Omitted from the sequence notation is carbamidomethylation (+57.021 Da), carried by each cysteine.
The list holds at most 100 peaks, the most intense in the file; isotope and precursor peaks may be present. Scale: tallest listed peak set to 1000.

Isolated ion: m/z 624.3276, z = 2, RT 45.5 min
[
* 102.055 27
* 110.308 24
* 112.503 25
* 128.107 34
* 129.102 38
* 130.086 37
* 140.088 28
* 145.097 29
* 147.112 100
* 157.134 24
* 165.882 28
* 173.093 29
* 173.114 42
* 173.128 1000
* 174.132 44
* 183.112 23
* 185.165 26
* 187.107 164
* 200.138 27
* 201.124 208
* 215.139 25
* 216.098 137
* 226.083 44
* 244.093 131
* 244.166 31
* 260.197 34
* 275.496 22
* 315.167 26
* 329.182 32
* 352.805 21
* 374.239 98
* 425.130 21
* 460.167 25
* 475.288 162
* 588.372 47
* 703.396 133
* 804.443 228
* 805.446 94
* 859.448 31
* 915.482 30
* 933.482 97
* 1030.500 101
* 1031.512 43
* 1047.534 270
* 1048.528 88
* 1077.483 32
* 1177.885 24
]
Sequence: SLNETDLTNIK
Confidence in the match: 99%
PTMs: none | Elemental formula: C52H90N14O21 | Monoisotopic mass: 1246.6405 Da | Intensity explained: 83% | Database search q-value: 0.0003 | Source protein: DinB family protein (PV946_15350, A0AAP3YHE0) | Location: 102-112 | Precursor neutral mass: 1246.641 Da
Matched peaks:
mz,ion
147.112,y1 +K
260.197,y2 +I
374.239,y3 +N
475.288,y4 +T
588.372,y5 +L
703.396,y6 +D
804.443,y7 +T
933.482,y8 +E
1047.534,y9 +N
201.124,b2 +SL
315.167,b3 +N
129.102,y1-18
130.086,y1-17
915.482,y8-18
1030.500,y9-17
183.112,b2-18
173.128,a2
215.139,int. LT
216.098,int. TN
226.083,int. NE-18
244.093,int. NE
329.182,int. LTN
460.167,int. NETD
102.055,Imm-E
174.132,a2 iso1
805.446,y7 iso1
1031.512,y9-17 iso1
1048.528,y9 iso1

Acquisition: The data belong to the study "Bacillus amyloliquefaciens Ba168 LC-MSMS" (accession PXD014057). Sample origin: Bacillus amyloliquefaciens. Experimental condition: strain: Ba168 (CGMCC 6462); material: culture supernatant proteins; medium: inorganic nitrogen medium (glucose, ammonium sulfate); time: 72 h; extract: ammonium sulfate precipitate, tryptic digest. Protease for the digest: trypsin. The instrument in this experiment was Q Exactive.